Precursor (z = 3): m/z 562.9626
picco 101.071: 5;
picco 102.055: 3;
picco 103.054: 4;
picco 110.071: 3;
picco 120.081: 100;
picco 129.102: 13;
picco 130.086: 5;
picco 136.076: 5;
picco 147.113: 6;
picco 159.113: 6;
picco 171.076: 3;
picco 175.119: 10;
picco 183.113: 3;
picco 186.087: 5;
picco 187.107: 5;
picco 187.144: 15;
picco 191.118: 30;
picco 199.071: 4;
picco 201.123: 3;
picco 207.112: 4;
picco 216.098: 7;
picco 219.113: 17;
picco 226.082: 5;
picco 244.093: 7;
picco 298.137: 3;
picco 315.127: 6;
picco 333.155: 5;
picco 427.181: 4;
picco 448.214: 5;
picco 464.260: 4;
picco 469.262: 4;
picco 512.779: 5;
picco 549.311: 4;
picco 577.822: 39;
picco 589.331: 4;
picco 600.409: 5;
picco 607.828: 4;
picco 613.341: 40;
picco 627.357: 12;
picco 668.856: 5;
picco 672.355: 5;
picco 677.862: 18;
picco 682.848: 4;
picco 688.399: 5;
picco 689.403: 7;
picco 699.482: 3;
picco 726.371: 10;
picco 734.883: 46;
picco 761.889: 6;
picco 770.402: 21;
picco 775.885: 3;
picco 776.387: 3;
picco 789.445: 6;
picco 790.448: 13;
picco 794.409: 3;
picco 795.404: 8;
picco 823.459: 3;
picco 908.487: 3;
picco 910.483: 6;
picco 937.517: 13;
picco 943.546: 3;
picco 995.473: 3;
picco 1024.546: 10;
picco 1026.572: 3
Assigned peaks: 175.119 y1 +R; 627.357 y5; 464.260 y8^2+ +SGR; 549.311 y10^2+ +GL; 577.822 y11^2+ +G; 613.341 y12^2+ +A; 677.862 y13^2+ +E; 734.883 y14^2+ +N; 770.402 y15^2+ +A; 219.113 b2 +FA; 333.155 b3 +N; 823.459 y7-17; 910.483 y8-17; 668.856 y13-18^2+; 726.371 y14-17^2+; 761.889 y15-17^2+; 191.118 a2; 183.113 internal-LS-18; 186.087 internal-AN; 201.123 internal-LS; 216.098 internal-NE-28; 226.082 internal-NE-18; 244.093 internal-NE; 315.127 internal-ANE; 101.071 Q immonium; 102.055 E immonium; 120.081 F immonium
Sequence: FANEAGGLSGRPLQNR (very strong, 99%)
Molecular formula: C71H115N25O23
Calculated monoisotopic mass: 1685.8598 Da
Precursor error: +3.7 ppm
Share of listed intensity explained: 68%
Bonds covered: 9 of 15
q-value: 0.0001
Taxon: Vibrio cholerae
Observed mass: 1685.866 Da
Order not shown by the fragments: G7-L8, S9-R11, P12-N15

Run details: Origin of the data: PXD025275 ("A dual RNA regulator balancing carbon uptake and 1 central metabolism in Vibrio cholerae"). Taxonomy: Vibrio cholerae O1 biovar El Tor str. N16961. Sample details: material: cell lysate immunoprecipitate; genotype: wild type with empty vector control; treatment: anti-FLAG pull-down; medium: LB; time: mid-log phase. The digest was prepared with trypsin. Instrument and fragmentation method: Q Exactive Plus, HCD.